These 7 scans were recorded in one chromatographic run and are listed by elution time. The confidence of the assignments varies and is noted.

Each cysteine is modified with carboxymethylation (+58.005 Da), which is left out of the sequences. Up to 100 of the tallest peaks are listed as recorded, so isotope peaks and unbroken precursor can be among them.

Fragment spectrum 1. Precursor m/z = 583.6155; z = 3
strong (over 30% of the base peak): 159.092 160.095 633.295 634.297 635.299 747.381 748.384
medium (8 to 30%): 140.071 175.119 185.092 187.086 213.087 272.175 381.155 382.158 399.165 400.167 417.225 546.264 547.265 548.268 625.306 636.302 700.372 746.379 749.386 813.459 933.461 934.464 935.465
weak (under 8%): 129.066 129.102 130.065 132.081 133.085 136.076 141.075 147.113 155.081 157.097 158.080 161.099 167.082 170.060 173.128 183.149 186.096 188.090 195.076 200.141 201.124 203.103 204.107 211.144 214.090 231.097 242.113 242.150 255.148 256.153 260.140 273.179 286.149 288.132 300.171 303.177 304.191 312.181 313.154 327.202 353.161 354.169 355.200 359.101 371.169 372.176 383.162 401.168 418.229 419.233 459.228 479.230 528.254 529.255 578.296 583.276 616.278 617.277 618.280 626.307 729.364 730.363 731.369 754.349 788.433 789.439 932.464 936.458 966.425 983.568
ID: GGSPIIQEPDEPSEHR as its M+1 isotope (prob. 0.40)
Matched peaks: y1 175.119, y2 312.181, y5²⁺ 313.154, y4 528.254, y4+i 529.255, prec³⁺ 583.276, y5 625.306, y5+i 626.307, y6 754.349, y8 966.425

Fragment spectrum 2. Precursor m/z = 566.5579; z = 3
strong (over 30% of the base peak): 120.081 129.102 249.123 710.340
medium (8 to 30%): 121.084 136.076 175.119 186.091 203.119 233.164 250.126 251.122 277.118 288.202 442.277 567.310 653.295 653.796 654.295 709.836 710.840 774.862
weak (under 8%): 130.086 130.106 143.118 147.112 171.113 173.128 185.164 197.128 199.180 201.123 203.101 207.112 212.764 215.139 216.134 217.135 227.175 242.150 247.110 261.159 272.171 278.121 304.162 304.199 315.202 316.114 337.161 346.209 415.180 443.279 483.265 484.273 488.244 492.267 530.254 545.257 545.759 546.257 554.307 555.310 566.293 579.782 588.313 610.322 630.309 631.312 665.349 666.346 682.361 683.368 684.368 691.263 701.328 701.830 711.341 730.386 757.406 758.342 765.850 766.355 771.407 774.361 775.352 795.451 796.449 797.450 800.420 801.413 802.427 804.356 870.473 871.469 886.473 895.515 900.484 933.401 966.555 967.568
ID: FMSCTHELCPEER (prob. 0.75)
Matched peaks: F immonium 120.081, F immonium+i 121.084, y1 175.119, a2 251.122, y2 304.162, y4 530.254, y6 804.356, y7 933.401

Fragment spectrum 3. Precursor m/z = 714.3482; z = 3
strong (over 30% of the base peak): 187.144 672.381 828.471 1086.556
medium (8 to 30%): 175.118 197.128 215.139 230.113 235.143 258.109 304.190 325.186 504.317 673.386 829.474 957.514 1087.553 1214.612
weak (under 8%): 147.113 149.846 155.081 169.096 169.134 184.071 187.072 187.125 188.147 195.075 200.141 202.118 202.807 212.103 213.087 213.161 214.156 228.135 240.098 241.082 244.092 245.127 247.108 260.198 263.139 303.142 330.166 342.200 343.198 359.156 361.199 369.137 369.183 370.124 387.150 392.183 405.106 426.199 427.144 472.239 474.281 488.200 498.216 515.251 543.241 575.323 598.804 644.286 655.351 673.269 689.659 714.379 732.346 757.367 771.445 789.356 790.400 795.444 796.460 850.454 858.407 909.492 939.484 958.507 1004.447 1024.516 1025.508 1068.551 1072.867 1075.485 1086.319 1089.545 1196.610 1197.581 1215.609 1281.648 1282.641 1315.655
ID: TLDQCIQTGVDNPGHPFIK (prob. 0.90)
Chemical formula: C93H145N25O31S | Calculated monoisotopic mass: 2140.0259 Da | Specificity: one end was not made by the enzyme
Matched peaks: y1 147.113, a2 187.144, a2+i 188.147, b2-H2O 197.128, b2 215.139, y2 260.198, b3 330.166, y4 504.317, y7 795.444, y8 909.492, y9 1024.516, y12 1281.648, y12+i 1282.641

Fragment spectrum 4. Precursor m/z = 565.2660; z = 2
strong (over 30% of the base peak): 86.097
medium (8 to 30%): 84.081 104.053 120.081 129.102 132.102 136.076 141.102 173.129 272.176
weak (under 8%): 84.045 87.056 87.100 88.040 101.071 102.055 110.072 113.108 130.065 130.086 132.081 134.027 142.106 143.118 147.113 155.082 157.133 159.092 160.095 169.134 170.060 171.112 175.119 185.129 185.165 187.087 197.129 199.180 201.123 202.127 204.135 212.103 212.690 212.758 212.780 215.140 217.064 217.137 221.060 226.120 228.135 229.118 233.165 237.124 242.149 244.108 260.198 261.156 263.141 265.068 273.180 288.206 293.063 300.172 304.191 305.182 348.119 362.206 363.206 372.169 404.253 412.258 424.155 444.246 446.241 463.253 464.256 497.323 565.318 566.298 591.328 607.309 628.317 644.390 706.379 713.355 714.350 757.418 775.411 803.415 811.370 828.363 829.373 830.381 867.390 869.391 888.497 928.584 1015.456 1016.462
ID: KSDIYVCMI (prob. 0.55)
Matched peaks: K-NH3 immonium 84.081, L/I immonium 86.097, L/I immonium+i 87.100, D immonium 88.040, M immonium 104.053, y1 132.102, Y immonium 136.076, y2 263.141, y3 424.155, b4 444.246, b5 607.309, b6 706.379, b7 867.390

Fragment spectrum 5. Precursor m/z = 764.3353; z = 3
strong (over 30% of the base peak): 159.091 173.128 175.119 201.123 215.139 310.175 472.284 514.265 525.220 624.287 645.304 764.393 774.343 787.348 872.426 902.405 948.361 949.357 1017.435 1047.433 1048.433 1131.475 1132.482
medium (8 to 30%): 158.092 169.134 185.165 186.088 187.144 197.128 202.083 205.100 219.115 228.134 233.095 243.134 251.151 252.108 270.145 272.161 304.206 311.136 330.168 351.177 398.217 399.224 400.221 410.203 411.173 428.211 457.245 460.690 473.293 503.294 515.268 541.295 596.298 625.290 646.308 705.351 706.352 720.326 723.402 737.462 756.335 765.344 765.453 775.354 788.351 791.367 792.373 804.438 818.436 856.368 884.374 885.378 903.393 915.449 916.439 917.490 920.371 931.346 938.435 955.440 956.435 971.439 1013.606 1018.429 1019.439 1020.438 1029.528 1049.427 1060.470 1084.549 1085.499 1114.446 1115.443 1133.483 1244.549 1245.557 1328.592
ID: SWHNVYCVINN(deam)QEMGFYK (prob. 0.95)
Chemical formula: C103H143N25O31S2 | Calculated monoisotopic mass: 2289.9823 Da
Matched peaks: W immonium 159.091, internal IN 228.134, internal HN 252.108, y2 310.175, internal FY 311.136, internal HNV 351.177, b3 411.173, y3 457.245, y4 514.265, y4+i 515.268, b4 525.220, b5 624.287, b5+i 625.290, y5 645.304, y5+i 646.308, y6-H2O 756.335, y6 774.343, b6 787.348, b6+i 788.351, y7-NH3 885.378, y7 902.405, a7 920.371, b7-NH3 931.346, b7 948.361, b7+i 949.357, y8 1017.435, a8 1019.439, a8+i 1020.438, b8 1047.433, b8+i 1048.433, b8+2i 1049.427, y9-NH3 1114.446, y9-NH3+i 1115.443, y9 1131.475, y9+i 1132.482, y9+2i 1133.483, y10 1244.549, y10+i 1245.557

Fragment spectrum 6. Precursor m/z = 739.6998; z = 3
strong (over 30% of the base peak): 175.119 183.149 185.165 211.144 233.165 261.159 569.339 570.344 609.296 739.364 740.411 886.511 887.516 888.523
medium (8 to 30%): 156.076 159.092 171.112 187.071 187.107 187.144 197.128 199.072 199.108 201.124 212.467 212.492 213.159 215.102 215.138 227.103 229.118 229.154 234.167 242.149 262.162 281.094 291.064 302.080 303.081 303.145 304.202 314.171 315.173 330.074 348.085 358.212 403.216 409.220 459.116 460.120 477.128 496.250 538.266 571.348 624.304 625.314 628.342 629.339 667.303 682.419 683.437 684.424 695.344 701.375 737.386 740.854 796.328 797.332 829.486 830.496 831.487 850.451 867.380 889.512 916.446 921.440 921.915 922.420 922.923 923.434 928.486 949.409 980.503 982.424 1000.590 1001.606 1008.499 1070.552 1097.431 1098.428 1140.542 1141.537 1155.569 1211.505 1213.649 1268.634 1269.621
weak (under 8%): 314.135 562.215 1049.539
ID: IFLPEMSEKCEILQYSAR as its M+2 isotope (prob. 0.85)
Chemical formula: C98H155N23O31S2 | Calculated monoisotopic mass: 2214.0701 Da
Matched peaks: y1 175.119, a2 233.165, a2+i 234.167, b2 261.159, b2+i 262.162, y4 496.250, y5 624.304, y6 737.386, y15²⁺ 921.440, y9 1140.542, y9+i 1141.537, y10 1268.634

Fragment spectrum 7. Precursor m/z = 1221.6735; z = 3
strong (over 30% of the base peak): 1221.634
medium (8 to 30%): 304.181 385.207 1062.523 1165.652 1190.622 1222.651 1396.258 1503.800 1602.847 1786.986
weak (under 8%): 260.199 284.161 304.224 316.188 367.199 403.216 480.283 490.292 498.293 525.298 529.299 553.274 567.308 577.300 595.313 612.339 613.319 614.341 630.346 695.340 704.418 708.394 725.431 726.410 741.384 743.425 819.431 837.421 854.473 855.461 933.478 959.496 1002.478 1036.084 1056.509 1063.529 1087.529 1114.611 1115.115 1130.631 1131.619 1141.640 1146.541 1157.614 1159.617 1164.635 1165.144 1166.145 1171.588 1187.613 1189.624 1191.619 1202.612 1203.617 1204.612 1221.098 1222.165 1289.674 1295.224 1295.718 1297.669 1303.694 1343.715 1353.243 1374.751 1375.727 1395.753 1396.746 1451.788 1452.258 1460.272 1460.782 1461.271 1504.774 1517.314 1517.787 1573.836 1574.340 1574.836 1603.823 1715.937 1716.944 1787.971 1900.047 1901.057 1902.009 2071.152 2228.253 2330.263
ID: TLTSLNLESNFITGTGILALVEALKENDTLTEIK as its M+1 isotope (prob. 0.99)
Chemical formula: C162H273N39O56 | Calculated monoisotopic mass: 3660.9713 Da
Matched peaks: y2 260.199, b3 316.188, b4-H2O 385.207, b4 403.216, y4 490.292, b5-H2O 498.293, b6-H2O 612.339, b6-NH3 613.319, b6 630.346, y6 704.418, b7-H2O 725.431, b7-NH3 726.410, b7 743.425, y7 819.431, b8-H2O 854.473, b8-NH3 855.461, y8 933.478, b9 959.496, b10-NH3 1056.509, y9 1062.523, y9+i 1063.529, y21²⁺ 1114.611, y21²⁺+i 1115.115, y22²⁺ 1165.144, y22²⁺+i 1165.652, y22²⁺+2i 1166.145, y10 1190.622, y10+i 1191.619, b11-H2O 1202.612, b11-H2O+i 1203.617, b11-H2O+2i 1204.612, y24²⁺ 1295.224, y24²⁺+i 1295.718, y11 1303.694, y25-NH3²⁺ 1343.715, y12 1374.751, y26²⁺ 1395.753, y26²⁺+i 1396.258, y27-NH3²⁺ 1451.788, y27²⁺ 1460.272, y27²⁺+i 1460.782, y13 1503.800, y29²⁺ 1573.836, y29²⁺+i 1574.340, y29²⁺+2i 1574.836, y14 1602.847, y15 1715.937, y15+i 1716.944, y16 1786.986, y17 1900.047, y17+i 1901.057, y21 2228.253

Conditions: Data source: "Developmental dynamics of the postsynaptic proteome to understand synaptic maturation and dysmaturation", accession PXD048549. The study's record names Callithrix jacchus and Mus musculus. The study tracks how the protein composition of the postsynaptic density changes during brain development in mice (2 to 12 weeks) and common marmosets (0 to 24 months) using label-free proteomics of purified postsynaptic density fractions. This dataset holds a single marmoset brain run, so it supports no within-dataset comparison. Postsynaptic density purified by differential and sucrose gradient centrifugation; reduction, carboxymethylation, desalting, trypsin digestion; nano-LC C18 250 min gradient on Q Exactive HF-X, positive mode, top-10 data-dependent acquisition, label-free quantification. Conditions of this sample: health: normal; time: adult; extract: postsynaptic density fraction. Digestion protease: trypsin. For these measurements the instrument was Q Exactive HF-X and fragmentation was done by HCD.